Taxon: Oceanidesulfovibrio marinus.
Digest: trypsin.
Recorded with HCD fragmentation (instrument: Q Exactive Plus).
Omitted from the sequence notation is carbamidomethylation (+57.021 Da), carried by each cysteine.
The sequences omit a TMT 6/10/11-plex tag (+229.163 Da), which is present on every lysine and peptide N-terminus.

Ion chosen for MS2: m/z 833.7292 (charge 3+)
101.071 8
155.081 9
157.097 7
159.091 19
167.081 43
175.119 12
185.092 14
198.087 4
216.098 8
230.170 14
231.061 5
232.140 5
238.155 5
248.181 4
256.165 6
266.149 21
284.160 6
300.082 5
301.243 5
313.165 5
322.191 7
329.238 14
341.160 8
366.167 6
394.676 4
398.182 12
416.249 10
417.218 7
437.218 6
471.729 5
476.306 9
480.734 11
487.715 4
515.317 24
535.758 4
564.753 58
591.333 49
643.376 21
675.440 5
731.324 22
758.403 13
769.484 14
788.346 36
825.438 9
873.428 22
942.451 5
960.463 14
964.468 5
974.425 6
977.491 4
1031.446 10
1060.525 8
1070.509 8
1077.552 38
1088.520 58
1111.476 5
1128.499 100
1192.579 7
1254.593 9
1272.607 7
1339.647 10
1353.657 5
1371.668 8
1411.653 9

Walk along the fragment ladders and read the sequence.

From precursor m/z 833.7292 and charge 3+, the neutral mass comes to 2498.166 Da.

We read the y series from the C-terminus, starting from water plus a proton (19.018):
y1 175.119: +156.101 = R
y2 232.140: +57.021 = G
y4 417.218: +185.078 = maybe A + N, or G + Q; order not shown
y 731.324: +314.106 = a gap that this step does not resolve
y 788.346: +57.022 = G
y 974.425: +186.079 = W
y 1031.446: +57.021 = G
y 1128.499: +97.053 = P
y 1411.653: +283.154 = a gap that this step does not resolve
Between the last y ion and the whole peptide (MH+): 1087.52 = a gap that this step does not resolve

Reading from the N-terminal end, the b series starts at a proton (1.007):
b1 416.249: +415.242 = W with the terminal +229.16
b2 515.317: +99.068 = V
b3 643.376: +128.059 = Q
b4 758.403: +115.027 = D
b5 873.428: +115.025 = D
b6 960.463: +87.035 = S
b7 1088.520: +128.057 = Q
b9 1272.607: +184.087 = maybe P + S; order not shown
b10 1371.668: +99.061 = V

What the steps support is WVQDDSQ[184.087 Da]VPGWG[314.106 Da][185.078 Da]GR; they leave the rest open.

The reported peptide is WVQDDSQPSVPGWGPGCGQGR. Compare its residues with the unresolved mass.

The gap of 184.087 is PS, calculated 184.085.
The gap of 314.106 is PGC(cam), calculated 314.105.
The gap of 185.078 is GQ, calculated 185.080.
The whole peptide comes to 2498.160 Da, against 2498.166 measured.

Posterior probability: 99%
What each peak is: y1 (175.119); y2 (232.140); y4 (417.218); y7 (731.324); y7²⁺ (366.167); y8 (788.346); y8²⁺ (394.676); y9 (974.425); y9²⁺ (487.715); y10 (1031.446); y11 (1128.499); y11²⁺ (564.753); y14 (1411.653); b1 (416.249); b2 (515.317); b3 (643.376); b4 (758.403); b5 (873.428); b6 (960.463); b7 (1088.520); b9 (1272.607); b10 (1371.668); y11-NH3 (1111.476); b6-H2O (942.451); b7-H2O (1070.509); b9-H2O (1254.593); b10-H2O (1353.657); a7 (1060.525); internal PG (155.081); internal PS-CO (157.097); internal PS-H2O (167.081); internal PS (185.092); internal SQ-H2O (198.087); internal SQ (216.098); internal DD (231.061); internal PSV-H2O (266.149); internal PSV (284.160); internal PGW (341.160); internal PGWG (398.182); Q immonium (101.071); W immonium (159.091); cleaved tag (230.170)